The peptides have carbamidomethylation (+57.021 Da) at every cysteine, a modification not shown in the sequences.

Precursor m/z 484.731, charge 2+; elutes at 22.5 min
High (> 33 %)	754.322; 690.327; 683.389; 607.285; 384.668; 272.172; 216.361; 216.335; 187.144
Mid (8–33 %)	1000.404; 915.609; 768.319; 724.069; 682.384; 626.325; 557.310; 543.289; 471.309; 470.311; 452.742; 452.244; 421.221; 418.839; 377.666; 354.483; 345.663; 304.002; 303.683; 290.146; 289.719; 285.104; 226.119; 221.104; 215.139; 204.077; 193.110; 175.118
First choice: TLM(ox)GEVM(ox)R
Assignment confidence: 0.99
Protein's organism: Danio rerio; Neutral mass: 967.447 Da; Residues the ladder does not order: T1-L2, G4-E5, V6-M7
Fragment annotation:
y1	175.118
a2	187.144
b2	215.139
y6-CH4SO(2+)	345.663
y6(2+)	377.666
y3	421.221
y5-CH4SO	543.289
y5	607.285
y6-CH4SO	690.327
y6	754.322

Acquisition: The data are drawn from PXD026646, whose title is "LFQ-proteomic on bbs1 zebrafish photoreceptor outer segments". Species of origin: Danio rerio. Sample details: material: photoreceptor outer segments (retina); genotype: bbs1 knockout; time: adult, 5 months; extract: sucrose gradient enriched outer segments. Protein digestion was performed with trypsin. The peptide ions were fragmented by HCD; the mass spectrometer was Q Exactive HF.